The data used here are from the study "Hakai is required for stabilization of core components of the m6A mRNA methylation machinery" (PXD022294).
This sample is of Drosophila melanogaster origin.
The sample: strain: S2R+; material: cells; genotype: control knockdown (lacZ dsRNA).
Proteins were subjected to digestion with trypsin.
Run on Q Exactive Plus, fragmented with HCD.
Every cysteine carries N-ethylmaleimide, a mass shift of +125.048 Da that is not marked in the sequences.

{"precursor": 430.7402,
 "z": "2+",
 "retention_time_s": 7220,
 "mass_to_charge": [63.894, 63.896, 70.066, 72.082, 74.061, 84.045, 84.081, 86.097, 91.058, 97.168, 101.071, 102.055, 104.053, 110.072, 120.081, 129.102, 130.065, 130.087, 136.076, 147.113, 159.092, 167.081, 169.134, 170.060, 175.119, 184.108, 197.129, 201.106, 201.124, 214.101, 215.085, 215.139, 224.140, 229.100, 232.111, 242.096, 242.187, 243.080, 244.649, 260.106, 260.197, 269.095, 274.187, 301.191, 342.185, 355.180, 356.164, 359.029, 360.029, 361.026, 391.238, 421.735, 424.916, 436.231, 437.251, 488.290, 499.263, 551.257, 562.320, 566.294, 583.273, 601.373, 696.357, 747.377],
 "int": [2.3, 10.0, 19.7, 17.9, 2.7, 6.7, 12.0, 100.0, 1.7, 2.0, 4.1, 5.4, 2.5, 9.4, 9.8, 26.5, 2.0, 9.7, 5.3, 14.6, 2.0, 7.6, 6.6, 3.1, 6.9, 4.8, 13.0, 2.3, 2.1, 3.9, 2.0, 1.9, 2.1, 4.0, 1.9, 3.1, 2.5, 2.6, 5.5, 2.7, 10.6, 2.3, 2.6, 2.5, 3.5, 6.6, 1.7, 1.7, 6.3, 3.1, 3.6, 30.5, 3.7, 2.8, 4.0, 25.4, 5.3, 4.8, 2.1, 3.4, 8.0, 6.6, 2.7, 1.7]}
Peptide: QMLPMLK (prob. 0.99)
Molecular formula: C38H69N9O9S2; Error: -0.1 ppm; Organism: Drosophila melanogaster; Precursor neutral mass: 859.466 Da; Residues the ladder does not order: Q1-M2
Peak annotations: immonium P at 70.066, immonium Q-NH3 at 84.045, immonium K-NH3 at 84.081, immonium L/I at 86.097, a1 at 101.071, immonium M at 104.053, y1-H2O at 129.102, y1-NH3 at 130.087, y1 at 147.113, internal PM-CO at 201.106, internal PM at 229.100, a2 at 232.111, b2-H2O at 242.096, y2-H2O at 242.187, b2-NH3 at 243.080, y4++ at 244.649, b2 at 260.106, y2 at 260.197, y5++ at 301.191, internal MLP at 342.185, b3-H2O at 355.180, b3-NH3 at 356.164, y3 at 391.238, precursor-H2O++ at 421.735, y4 at 488.290, b5-H2O at 583.273, y5 at 601.373, b6-H2O at 696.357